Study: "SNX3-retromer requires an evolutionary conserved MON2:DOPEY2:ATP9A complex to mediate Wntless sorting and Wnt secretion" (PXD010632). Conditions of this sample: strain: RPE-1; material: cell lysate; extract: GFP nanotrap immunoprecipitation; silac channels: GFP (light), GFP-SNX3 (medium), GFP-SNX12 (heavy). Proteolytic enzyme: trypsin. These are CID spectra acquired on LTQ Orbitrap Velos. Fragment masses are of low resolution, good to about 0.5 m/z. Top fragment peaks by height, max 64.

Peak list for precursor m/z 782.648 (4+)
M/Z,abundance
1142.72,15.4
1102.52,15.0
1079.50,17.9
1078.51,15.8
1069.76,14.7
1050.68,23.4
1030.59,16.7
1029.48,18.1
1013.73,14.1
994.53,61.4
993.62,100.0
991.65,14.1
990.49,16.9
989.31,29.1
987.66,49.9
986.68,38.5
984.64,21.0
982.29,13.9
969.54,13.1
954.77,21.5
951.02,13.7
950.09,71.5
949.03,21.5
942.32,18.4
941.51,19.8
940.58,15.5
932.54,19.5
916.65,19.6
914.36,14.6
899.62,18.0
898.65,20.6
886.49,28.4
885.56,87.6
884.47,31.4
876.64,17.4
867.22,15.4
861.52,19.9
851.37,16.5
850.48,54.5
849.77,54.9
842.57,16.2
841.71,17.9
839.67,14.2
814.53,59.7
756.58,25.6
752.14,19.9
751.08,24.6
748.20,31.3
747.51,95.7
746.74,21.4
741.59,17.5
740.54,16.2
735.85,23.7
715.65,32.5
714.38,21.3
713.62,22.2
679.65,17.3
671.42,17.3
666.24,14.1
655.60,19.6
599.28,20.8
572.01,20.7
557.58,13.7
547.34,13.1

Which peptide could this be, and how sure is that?
#1 APVIR(+10.01)PGGTLGLSEAADSDAHLFQDSTEPR(+10.01): secure

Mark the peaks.
599.28 y5+; 989.31 y8+; 1102.52 y9+; 814.53 y14++; 849.77 y15++; 885.56 y16++; 950.09 y17++; 993.62 y18++; 1078.51 y20++; 547.34 b5+; 1029.48 b11+; 1142.72 b12+; 572.01 b12++; 715.65 b15++; 751.08 b16++; 990.49 y8+ isotope

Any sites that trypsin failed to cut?
The peptide contains none.

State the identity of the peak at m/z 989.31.
At m/z 989.31: y8+, corresponding to the last 8 residues (FQDSTEPR), charge 1+.

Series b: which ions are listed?
b5, b11, b12, b15 and b16.

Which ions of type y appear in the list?
y5, y8, y9, y14, y15, y16, y17, y18 and y20.